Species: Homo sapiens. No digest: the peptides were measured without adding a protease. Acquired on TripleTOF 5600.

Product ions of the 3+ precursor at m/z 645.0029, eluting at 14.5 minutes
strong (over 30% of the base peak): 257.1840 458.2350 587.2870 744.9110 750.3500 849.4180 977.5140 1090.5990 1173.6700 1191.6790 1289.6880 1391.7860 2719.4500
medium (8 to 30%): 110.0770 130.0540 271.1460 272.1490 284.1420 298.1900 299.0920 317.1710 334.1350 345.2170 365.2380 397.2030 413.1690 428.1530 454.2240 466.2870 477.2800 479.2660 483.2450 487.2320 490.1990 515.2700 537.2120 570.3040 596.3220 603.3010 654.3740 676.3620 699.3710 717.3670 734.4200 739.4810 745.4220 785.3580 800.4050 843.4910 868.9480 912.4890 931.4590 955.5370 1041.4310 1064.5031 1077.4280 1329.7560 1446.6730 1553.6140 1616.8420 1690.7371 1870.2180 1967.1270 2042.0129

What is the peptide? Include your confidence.
SDNQPTVTIKVYEGERP
ID confidence: 99%

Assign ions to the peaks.
y4: 458.24
y5: 587.29
y6: 750.35
y7: 849.42
y8: 977.51
y9: 1090.60
y10: 1191.68
y10^2: 596.32
y12: 1391.79
y13^2: 744.91
y14: 1616.84
y10-H2O: 1173.67
y14-NH3^2: 800.41
b3-H2O: 299.09
b4-NH3: 428.15
y13^2 13C: 745.42